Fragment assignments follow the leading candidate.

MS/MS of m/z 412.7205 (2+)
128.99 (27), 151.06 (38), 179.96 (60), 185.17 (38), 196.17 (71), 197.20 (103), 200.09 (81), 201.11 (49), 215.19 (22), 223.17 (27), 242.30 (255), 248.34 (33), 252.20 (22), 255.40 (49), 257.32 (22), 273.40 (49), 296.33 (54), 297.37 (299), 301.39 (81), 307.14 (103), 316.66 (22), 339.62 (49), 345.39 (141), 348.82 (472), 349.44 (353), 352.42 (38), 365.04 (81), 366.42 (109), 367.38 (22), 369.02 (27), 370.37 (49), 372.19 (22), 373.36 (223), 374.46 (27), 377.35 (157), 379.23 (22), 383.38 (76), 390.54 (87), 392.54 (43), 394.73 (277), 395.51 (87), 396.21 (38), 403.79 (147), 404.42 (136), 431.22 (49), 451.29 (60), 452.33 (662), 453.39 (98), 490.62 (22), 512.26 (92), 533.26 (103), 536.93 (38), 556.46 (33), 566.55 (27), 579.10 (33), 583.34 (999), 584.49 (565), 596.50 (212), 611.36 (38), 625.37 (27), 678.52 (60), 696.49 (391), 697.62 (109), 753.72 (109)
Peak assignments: y2 at 248.34, y4 at 452.33, y5 at 583.34, y6 at 696.49, y6(2+) at 348.82, y7 at 753.72, b3 at 242.30, b4 at 373.36, y3-18 or y7(2+) at 377.35, prec-18(2+) at 403.79, b4 M+1 at 374.46, y4 M+1 at 453.39, y6 M+1 at 697.62
Suggested sequence: AGIMGFTK
Estimated probability: 99%
Other candidates: none
Mods: none | Calculated mass: 823.4262 Da | Error: +0.3 ppm | Explained intensity: 47% | Bonds covered: 5 of 7 | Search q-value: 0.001 | Residues the ladder does not order: G5-F6, T7-K8

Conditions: The study's record names Bathymodiolus thermophilus and Bathymodiolus azoricus. Sample conditions: material: gill tissue. The protease here was trypsin. Fragment masses are of low resolution, good to about 0.5 m/z.